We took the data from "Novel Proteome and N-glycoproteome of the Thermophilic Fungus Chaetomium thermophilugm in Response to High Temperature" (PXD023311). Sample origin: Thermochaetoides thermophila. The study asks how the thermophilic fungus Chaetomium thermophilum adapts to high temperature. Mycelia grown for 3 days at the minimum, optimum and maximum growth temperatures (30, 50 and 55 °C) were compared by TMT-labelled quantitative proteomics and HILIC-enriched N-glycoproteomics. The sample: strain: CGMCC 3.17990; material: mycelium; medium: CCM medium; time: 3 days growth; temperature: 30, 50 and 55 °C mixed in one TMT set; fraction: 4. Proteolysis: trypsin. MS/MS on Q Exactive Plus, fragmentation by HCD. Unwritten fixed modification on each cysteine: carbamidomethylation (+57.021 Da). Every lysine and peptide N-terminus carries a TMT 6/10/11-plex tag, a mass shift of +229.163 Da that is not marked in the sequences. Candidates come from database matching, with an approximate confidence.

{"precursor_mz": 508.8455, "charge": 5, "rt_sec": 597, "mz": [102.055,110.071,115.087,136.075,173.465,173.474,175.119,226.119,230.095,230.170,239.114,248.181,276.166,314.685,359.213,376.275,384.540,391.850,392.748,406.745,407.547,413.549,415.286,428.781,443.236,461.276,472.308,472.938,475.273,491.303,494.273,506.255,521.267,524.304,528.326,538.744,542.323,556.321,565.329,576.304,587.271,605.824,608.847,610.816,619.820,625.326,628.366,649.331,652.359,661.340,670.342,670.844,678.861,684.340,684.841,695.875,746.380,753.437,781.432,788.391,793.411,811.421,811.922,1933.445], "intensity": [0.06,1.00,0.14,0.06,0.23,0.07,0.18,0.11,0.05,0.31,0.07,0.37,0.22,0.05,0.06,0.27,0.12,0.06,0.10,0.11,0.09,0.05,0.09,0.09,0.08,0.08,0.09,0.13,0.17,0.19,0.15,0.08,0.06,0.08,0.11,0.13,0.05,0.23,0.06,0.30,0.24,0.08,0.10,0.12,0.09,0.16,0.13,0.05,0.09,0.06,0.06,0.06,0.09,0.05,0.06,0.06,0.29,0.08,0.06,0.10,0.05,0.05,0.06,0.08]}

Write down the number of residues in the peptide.
17 amino acid residues.

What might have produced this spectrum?
1) ESRPIHSDSEPCQCHDK (99%)

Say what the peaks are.
- Imm-E, 102.055
- Imm-H, 110.071
- intact tag, 230.170
- y3++, 314.685
- b1, 359.213
- y1, 376.275
- b8+++, 384.540
- y7+++, 391.850
- b5++, 406.745
- b9+++, 413.549
- b6++, 475.273
- y2, 491.303
- y6++, 538.744
- b8++, 576.304
- y7++, 587.271
- b9-H2O++, 610.816
- b9++, 619.820
- y3, 628.366
- b10++, 684.340
- b10++ iso1, 684.841
- y4, 788.391

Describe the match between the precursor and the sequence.
-1.5 ppm, based on a calculated m/z of 508.8463.

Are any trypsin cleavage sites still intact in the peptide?
No missed cleavages.

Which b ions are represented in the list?
b1, b5, b6, b8, b9 and b10.

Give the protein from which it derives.
FAD-binding FR-type domain-containing protein (CTHT_0067640, G0SGU8, Chaetomium thermophilum), residues 377 to 393.